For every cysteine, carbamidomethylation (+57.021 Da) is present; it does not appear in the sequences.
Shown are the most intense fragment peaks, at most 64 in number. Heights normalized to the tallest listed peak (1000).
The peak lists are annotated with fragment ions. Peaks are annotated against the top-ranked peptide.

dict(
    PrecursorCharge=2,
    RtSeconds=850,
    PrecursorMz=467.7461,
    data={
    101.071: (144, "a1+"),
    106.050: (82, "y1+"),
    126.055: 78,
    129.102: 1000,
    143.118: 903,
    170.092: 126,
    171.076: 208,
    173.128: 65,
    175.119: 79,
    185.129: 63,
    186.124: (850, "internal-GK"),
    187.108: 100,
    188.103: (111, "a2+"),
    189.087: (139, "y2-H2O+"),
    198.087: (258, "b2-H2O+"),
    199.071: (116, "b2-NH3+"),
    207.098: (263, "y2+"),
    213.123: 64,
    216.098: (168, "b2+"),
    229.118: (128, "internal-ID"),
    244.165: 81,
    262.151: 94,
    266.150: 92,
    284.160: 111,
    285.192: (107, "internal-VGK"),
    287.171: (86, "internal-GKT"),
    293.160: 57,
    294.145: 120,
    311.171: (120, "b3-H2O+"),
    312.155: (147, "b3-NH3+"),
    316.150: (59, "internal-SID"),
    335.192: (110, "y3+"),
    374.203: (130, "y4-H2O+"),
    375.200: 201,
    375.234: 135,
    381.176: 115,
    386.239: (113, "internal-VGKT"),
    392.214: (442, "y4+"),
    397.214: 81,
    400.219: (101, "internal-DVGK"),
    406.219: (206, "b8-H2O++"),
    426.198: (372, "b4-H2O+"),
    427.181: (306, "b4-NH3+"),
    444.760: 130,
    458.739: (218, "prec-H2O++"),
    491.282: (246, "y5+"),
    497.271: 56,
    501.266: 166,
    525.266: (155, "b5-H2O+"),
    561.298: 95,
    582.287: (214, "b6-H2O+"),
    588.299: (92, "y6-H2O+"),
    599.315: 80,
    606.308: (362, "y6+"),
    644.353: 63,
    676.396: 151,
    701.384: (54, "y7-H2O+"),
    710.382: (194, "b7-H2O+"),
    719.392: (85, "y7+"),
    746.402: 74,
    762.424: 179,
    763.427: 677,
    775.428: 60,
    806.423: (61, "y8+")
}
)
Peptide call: QSIDVGKTS
Match probability: 99%
Mods: none; Molecular formula: C38H67N11O16; Precursor error: +1.0 ppm; Intensity explained: 53%; Bond coverage: 8 of 8; Protein match: Adrenodoxin, mitochondrial (FDX1, P10109); Taxon: Homo sapiens; Observed mass: 933.478 Da

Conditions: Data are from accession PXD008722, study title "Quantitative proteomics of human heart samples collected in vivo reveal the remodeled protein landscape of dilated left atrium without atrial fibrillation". Taxon: Homo sapiens. Recorded for this sample: material: right atrium biopsy; clinical group: mitral valve regurgitation; fraction: 1. Protease for the digest: trypsin. Spectra were recorded on Q Exactive using HCD fragmentation.